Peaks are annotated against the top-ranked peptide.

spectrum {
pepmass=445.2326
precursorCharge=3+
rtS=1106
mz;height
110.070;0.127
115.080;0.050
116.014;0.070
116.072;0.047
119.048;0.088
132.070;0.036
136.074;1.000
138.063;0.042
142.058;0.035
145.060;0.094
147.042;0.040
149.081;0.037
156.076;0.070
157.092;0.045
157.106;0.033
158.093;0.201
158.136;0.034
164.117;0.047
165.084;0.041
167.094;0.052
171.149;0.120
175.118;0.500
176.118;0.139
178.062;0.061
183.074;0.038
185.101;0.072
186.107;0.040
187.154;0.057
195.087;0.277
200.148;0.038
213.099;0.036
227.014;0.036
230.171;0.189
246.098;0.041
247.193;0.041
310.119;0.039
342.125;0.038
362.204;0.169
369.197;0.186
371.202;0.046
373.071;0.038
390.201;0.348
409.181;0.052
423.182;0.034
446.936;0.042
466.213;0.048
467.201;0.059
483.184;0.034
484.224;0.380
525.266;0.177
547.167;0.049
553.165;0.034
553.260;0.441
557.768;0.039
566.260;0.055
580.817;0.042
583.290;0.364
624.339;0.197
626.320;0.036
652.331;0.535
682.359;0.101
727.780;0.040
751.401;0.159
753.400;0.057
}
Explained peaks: 175.12 (y1), 369.20 (y3), 185.10 (y3²⁺), 484.22 (y4), 583.29 (y5), 682.36 (y6), 390.20 (b1), 553.26 (b2), 652.33 (b3), 751.40 (b4), 157.11 (y1-H2O), 158.09 (y1-NH3), 466.21 (y4-H2O), 467.20 (y4-NH3), 566.26 (y5-NH3), 362.20 (a1), 525.27 (a2), 624.34 (a3), 167.09 (internal GH-CO), 195.09 (internal GH), 409.18 (internal VN(deam)GH), 110.07 (Imm-H), 136.07 (Imm-Y), 230.17 (intact tag)
Rank 1: (tmt)-C(cam)YVVVN(deam)GHR
Probability correct: 99%
Lower-ranked matches: none in contention
Modified residues: a TMT 6/10/11-plex tag on the N-terminus, carbamidomethylation on C1 and deamidation on N6
Elemental formula: C55[13C]4H93N16[15N]O16S
Precursor error: -3.9 ppm
Bonds covered: 7 of 8
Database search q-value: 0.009
Order not fixed by the main ion series: G7-H8

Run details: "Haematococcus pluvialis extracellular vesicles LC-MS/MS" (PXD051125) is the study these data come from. The digest was prepared with trypsin.